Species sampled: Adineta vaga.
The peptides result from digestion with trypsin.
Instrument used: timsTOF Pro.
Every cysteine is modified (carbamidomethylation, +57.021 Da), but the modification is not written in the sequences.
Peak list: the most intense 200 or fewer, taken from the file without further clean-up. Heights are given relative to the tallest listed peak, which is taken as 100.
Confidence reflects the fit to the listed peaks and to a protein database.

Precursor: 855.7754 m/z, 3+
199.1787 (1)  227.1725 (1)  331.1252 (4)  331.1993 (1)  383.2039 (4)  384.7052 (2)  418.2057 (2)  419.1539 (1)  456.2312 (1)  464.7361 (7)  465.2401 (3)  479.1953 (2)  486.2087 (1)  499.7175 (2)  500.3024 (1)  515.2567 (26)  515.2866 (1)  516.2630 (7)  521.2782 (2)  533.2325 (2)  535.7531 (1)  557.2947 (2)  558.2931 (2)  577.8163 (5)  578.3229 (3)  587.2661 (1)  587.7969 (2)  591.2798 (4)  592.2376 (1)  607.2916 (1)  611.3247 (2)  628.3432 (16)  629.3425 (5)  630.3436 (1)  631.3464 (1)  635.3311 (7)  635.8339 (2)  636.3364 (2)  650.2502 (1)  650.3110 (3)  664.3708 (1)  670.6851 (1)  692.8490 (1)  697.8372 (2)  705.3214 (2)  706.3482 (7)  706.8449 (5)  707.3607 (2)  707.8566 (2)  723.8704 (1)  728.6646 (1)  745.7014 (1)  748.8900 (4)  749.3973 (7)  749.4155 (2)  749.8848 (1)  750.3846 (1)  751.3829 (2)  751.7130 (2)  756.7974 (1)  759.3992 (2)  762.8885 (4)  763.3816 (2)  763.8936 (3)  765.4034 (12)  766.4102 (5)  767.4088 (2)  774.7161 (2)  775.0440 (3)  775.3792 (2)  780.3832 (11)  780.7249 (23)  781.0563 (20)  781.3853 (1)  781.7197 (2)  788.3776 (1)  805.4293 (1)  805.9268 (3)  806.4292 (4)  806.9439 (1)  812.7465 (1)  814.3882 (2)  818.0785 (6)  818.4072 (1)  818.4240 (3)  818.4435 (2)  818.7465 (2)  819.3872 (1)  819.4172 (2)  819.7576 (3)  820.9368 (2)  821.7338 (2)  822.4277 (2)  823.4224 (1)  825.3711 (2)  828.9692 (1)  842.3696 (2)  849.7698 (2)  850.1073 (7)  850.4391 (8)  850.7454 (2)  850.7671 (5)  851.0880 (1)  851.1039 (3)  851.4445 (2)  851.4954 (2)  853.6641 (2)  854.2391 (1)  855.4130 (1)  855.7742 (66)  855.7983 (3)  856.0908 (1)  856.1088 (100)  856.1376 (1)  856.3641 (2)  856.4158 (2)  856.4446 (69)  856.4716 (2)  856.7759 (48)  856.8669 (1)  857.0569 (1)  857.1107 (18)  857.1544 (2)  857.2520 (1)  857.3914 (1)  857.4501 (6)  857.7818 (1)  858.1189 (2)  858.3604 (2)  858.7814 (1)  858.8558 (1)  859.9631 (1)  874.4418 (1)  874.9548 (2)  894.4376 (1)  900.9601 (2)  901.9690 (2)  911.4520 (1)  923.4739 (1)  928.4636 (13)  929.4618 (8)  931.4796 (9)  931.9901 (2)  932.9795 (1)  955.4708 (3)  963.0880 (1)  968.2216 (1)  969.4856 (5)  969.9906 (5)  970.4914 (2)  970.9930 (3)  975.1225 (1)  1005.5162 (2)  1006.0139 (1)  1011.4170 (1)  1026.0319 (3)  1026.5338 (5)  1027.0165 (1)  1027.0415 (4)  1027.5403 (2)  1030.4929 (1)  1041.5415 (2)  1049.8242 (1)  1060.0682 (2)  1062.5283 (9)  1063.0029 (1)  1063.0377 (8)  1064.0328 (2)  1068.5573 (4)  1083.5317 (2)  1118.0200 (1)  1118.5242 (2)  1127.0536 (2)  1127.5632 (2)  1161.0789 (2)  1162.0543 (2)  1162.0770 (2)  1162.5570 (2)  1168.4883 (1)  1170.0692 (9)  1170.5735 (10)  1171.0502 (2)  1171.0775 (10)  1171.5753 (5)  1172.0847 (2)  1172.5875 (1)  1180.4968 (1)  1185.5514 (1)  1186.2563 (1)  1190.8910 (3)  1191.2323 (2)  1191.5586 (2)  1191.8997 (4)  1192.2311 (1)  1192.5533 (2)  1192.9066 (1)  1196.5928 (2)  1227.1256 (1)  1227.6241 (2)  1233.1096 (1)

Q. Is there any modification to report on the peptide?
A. No reportable modification.

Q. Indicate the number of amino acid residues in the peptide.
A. The peptide is 21 residues long.

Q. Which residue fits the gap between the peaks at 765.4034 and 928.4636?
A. The step is 163.0602; tyrosine (Y) has residue mass 163.0633 and matches it.

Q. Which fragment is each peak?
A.
| m/z | ion |
|---|---|
| 199.1787 | a2+ |
| 227.1725 | b2+ |
| 331.1252 | SQD internal |
| 383.2039 | y6++ |
| 418.2057 | y3+ |
| 456.2312 | y7-NH3++ |
| 464.7361 | y7++ |
| 465.2401 | y7++ isotope |
| 515.2567 | y4+ |
| 516.2630 | y4+ isotope |
| 521.2782 | y8++ |
| 557.2947 | b5+ |
| 558.2931 | b5+ isotope |
| 577.8163 | y9++ |
| 578.3229 | y9++ isotope |
| 611.3247 | y5-NH3+ |
| 628.3432 | y5+ |
| 629.3425 | y5+ isotope |
| 630.3436 | y5+ 2nd isotope |
| 635.3311 | y10++ |
| 635.8339 | y10++ isotope |
| 636.3364 | y10++ 2nd isotope |
| 692.8490 | y11++ |
| 697.8372 | b12-NH3++ |
| 706.3482 | b12++ |
| 706.8449 | b12++ isotope |
| 749.3973 | y12++ |
| 762.8885 | b13++ |
| 765.4034 | y6+ |
| 766.4102 | y6+ isotope |
| 767.4088 | y6+ 2nd isotope |
| 780.3832 | y19+++ |
| 805.9268 | y13++ |
| 806.4292 | y13++ isotope |
| 818.0785 | y20+++ |
| 818.4072 | y20+++ isotope |
| 818.7465 | y20+++ 2nd isotope |
| 819.4172 | b14++ |
| 849.7698 | precursor-H2O+++ |
| 850.1073 | precursor-NH3+++ |
| 850.4391 | precursor-NH3+++ isotope |
| 850.7671 | precursor-NH3+++ 2nd isotope |
| 851.1039 | precursor-NH3+++ 3rd isotope |
| 855.7742 | precursor+++ |
| 856.1088 | precursor+++ isotope |
| 900.9601 | b15++ |
| 911.4520 | y7-NH3+ |
| 928.4636 | y7+ |
| 929.4618 | y7+ isotope |
| 931.4796 | y15++ |
| 955.4708 | b8+ |
| 969.4856 | b16++ |
| 969.9906 | b16++ isotope |
| 970.4914 | b16++ 2nd isotope |
| 970.9930 | b16++ 3rd isotope |
| 1026.0319 | b17++ |
| 1026.5338 | b17++ isotope |
| 1027.0415 | b17++ 2nd isotope |
| 1027.5403 | b17++ 3rd isotope |
| 1041.5415 | y8+ |
| 1062.5283 | y17++ |
| 1063.0377 | y17++ isotope |
| 1068.5573 | b9+ |
| 1161.0789 | y19-H2O++ |
| 1170.0692 | y19++ |
| 1170.5735 | y19++ isotope |
| 1171.0775 | y19++ 2nd isotope |
| 1171.5753 | y19++ 3rd isotope |

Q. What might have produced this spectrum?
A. {"LLSQDFNHLLDDLIYHLPQDR": "firm"}